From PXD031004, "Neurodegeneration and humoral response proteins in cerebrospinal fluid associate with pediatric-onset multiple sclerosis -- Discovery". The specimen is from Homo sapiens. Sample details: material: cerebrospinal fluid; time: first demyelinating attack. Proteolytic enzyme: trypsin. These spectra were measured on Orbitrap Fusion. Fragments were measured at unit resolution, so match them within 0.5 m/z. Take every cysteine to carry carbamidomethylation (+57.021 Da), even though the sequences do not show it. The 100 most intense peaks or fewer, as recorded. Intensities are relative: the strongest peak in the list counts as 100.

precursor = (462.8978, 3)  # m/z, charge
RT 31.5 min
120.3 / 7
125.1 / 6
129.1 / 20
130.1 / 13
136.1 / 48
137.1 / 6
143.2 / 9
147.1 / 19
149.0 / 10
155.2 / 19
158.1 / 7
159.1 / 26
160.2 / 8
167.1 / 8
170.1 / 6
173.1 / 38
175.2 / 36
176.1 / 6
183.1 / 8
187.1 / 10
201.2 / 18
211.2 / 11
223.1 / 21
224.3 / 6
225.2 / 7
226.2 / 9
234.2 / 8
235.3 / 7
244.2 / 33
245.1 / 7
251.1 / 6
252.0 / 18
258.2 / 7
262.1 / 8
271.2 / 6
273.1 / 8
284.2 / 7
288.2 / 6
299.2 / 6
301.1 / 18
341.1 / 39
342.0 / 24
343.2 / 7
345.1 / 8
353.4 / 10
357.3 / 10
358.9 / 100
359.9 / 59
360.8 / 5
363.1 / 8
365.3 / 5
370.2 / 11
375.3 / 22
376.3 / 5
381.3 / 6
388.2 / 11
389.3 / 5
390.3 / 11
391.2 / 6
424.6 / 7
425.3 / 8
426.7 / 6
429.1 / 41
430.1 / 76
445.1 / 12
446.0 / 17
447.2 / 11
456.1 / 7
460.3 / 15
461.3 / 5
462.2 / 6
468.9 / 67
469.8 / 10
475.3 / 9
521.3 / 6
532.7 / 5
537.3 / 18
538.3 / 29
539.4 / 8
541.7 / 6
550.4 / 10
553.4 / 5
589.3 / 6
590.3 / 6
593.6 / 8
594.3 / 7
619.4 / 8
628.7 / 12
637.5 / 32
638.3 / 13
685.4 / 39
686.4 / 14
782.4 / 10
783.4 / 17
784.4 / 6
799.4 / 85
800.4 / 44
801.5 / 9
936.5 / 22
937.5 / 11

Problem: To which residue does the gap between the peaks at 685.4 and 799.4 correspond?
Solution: Observed 114.0, residue mass 114.0, matched to asparagine (N).

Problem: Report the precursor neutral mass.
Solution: The value is 1385.672 Da, the product of (m/z − 1.00728) and 3.

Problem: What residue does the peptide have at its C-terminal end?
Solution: Arginine, i.e. R.

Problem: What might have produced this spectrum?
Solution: LSSYHNFYSIR (firm, 99%)

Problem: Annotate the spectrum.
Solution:
175.2: y1
375.3: y3
538.3: y4
685.4: y5
799.4: y6
936.5: y7
468.9: y7²⁺
637.5: y10²⁺
201.2: b2
158.1: y1-NH3
357.3: y3-H2O
521.3: y4-NH3
782.4: y6-NH3
183.1: b2-H2O
173.1: a2
550.4: y8²⁺ or b9²⁺
136.1: imm Y
376.3: y3 iso1
539.4: y4 iso1
686.4: y5 iso1
800.4: y6 iso1
937.5: y7 iso1

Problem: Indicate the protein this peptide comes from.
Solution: Reelin (RELN, P78509), residues 720 to 730.

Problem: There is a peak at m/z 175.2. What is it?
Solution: For m/z 175.2, the assignment is y1: the last residue (R), charge 1+.